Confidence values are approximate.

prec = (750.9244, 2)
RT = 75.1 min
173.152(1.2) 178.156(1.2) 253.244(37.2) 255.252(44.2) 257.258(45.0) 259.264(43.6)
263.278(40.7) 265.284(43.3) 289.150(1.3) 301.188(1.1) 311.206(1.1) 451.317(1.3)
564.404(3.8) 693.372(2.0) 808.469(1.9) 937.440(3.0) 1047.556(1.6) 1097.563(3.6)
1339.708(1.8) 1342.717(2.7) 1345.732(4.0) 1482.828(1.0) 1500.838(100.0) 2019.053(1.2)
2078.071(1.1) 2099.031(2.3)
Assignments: 451.317 = y1 +K[+304.2071], 564.404 = y2 +L, 808.469 = y4 +ED, 1097.563 = y7 +SSD, 693.372 = b4, 937.440 = b6 +ED, 1500.838 = p
Match: [+304.2071]-VSSDEDLK[+304.2071]
Chance of being right: 0.90
Modifications: a TMTpro tag on the N-terminus and a TMTpro tag on K8; Monoisotopic mass: 1499.8328 Da; Error: +0.9 ppm; Backbone bonds with an ion: 4 of 7; Measured neutral mass: 1499.834 Da; Residues the ladder does not order: S2-D4, E5-D6

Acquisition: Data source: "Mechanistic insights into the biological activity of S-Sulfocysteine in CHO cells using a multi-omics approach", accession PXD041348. Species sampled: Cricetulus griseus. Recorded for this sample: run type: fraction series; strain: CHO-K1 GS; material: cells; extract: tryptic peptides, high pH reversed-phase fraction; fraction: fraction 1. Proteolytic enzyme: trypsin. Spectrometer: timsTOF Pro.